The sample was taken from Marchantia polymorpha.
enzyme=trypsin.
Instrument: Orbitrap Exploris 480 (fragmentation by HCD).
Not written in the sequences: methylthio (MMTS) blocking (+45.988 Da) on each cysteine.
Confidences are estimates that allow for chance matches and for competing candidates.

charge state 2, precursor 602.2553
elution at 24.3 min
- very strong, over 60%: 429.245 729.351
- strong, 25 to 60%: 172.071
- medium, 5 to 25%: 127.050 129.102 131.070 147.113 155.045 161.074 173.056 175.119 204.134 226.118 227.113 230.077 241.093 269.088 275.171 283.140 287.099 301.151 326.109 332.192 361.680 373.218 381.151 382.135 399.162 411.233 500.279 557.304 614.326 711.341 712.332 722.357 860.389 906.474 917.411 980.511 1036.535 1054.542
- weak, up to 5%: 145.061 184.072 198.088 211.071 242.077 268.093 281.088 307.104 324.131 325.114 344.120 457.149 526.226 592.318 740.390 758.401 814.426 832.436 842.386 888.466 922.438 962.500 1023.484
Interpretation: GDGGGMN[Deamidated]GGAPGAGK 99%
Modifications: deamidation on N7 | Elemental formula: C46H74N16O20S | Theoretical neutral mass: 1202.4986 Da | Precursor error: -2.1 ppm | Intensity explained: 60% | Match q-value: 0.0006 | Protein: non-specific serine/threonine protein kinase (AXG93_4170s1090, A0A176VL24) | Position in protein: 155-169 | Species: Marchantia polymorpha | Precursor neutral mass: 1202.496 Da | Order not fixed by the main ion series: G1-D2
What each peak is:
y(1)-H2O 129.102
a(2) 145.061
y(1) 147.113
b(2)-H2O 155.045
GGG internal 172.071
b(2) 173.056
y(2) 204.134
GAP internal 226.118
b(3) 230.077
b(4)-H2O 269.088
y(3) 275.171
GGAP internal 283.140
b(4) 287.099
b(5)-H2O 326.109
y(4) 332.192
b(5) 344.120
y(5) 429.245
b(6)-H2O 457.149
y(6) 500.279
y(7) 557.304
y(8) 614.326
y(9)-NH3 712.332
y(9) 729.351
y(10) 860.389
y(11) 917.411